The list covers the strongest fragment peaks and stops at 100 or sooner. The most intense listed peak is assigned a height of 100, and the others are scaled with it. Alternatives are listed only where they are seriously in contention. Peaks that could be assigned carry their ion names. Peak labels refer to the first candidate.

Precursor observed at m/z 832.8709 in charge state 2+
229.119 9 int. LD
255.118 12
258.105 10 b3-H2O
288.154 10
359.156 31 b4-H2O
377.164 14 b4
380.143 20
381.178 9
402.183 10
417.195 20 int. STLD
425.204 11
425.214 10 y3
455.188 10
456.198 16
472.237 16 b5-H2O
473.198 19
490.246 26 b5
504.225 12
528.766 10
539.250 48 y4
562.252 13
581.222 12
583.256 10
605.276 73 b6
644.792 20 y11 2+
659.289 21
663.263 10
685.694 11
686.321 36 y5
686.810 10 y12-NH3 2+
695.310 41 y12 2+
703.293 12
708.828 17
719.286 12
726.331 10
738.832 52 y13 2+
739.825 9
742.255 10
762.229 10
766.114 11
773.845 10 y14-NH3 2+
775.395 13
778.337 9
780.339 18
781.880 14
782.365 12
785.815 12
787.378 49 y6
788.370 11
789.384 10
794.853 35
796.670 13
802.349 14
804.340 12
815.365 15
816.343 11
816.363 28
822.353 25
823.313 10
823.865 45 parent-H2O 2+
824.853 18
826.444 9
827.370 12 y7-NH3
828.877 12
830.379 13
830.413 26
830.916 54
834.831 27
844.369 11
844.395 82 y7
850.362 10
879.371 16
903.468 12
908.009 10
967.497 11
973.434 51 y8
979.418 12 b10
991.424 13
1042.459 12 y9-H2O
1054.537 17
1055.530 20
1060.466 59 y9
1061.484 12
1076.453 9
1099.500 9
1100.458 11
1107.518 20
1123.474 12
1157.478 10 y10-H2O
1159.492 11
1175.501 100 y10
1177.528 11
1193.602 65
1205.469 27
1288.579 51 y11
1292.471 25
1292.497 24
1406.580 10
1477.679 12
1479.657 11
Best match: TSSTLDSEGTFNSYR
How sure: near certain, 99%
Modifications: none | Mass error: -3.2 ppm | Share of listed intensity explained: 45% | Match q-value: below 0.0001 | Measured neutral mass: 1663.727 Da

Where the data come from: Derived from Homo sapiens. Sample conditions: material: esophagogastric junction tissue. Protease used: trypsin. Recorded on autoflex.